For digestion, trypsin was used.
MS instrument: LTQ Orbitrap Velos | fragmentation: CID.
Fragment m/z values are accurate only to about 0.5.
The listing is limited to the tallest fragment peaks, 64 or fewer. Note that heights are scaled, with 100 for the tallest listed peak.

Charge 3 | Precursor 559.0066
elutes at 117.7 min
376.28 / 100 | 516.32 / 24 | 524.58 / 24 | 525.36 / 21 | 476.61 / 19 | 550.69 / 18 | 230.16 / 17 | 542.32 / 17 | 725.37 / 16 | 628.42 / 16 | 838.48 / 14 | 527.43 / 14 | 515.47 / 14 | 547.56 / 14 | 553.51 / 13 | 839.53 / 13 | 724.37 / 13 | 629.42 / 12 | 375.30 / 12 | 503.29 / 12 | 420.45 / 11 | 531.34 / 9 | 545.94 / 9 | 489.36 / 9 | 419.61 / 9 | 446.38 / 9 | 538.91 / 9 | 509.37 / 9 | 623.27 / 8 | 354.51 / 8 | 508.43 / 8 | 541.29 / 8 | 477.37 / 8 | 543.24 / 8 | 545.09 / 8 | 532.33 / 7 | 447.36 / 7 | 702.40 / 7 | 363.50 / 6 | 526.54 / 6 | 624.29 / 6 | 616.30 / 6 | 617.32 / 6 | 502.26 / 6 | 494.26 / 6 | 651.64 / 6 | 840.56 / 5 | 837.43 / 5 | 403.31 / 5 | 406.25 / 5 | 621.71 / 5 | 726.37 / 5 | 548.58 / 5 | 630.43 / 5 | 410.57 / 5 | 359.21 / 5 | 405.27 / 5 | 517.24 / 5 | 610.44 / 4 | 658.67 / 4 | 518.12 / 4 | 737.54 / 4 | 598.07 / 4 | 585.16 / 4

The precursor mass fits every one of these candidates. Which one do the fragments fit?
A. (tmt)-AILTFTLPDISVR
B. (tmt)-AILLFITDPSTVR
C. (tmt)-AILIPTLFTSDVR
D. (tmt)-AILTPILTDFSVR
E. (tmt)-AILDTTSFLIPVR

Answer: D, (tmt)-AILTPILTDFSVR. Per candidate, the matched b and y ions number 3 for A, 3 for B, 8 for C, 10 for D and 2 for E.

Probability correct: 0.99
Fragment annotation: 508.43 y4, 623.27 y5 +D, 724.37 y6 +T, 837.43 y7 +L, 524.58 y9++ +PI, 527.43 b3 +(tmt)-AIL, 628.42 b4 +T, 725.37 b5 +P, 838.48 b6 +I, 476.61 b7++ +L, 509.37 b3-H2O, 610.44 b4-H2O, 419.61 y7++ or b6++, 726.37 b5 isotope